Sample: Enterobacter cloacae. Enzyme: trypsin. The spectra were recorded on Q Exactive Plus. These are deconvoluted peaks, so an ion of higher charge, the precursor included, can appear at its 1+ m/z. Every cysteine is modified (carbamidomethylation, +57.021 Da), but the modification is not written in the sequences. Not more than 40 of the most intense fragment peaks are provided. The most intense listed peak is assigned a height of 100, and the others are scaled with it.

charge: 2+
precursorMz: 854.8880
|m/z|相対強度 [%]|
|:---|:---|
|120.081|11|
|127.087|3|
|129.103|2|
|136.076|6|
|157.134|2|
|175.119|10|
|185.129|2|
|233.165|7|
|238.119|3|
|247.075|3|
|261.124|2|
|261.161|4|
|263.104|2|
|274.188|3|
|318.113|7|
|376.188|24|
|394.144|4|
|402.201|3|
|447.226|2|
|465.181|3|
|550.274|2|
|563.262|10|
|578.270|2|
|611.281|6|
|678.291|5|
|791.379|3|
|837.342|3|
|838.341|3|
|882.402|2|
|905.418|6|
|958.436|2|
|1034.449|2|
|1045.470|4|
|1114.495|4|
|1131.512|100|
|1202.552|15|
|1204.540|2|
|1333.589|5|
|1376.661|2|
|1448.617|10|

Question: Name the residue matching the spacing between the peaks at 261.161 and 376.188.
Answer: Observed difference: 115.027. Matching residue: aspartate (D). Residue mass: 115.027.

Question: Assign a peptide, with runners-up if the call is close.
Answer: {"LFDMAPENIDCEVR": 0.99}

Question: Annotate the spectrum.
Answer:
m/z 120.081: imm. F
m/z 175.119: y1
m/z 233.165: a2
m/z 247.075: DM internal
m/z 261.161: b2
m/z 263.104: FD internal
m/z 274.188: y2
m/z 318.113: DMA internal
m/z 376.188: b3
m/z 394.144: FDM internal
m/z 465.181: FDMA internal
m/z 550.274: a5
m/z 563.262: y4
m/z 578.270: b5
m/z 678.291: y5
m/z 791.379: y6
m/z 905.418: y7
m/z 1114.495: y9-NH3
m/z 1131.512: y9
m/z 1202.552: y10
m/z 1333.589: y11
m/z 1448.617: y12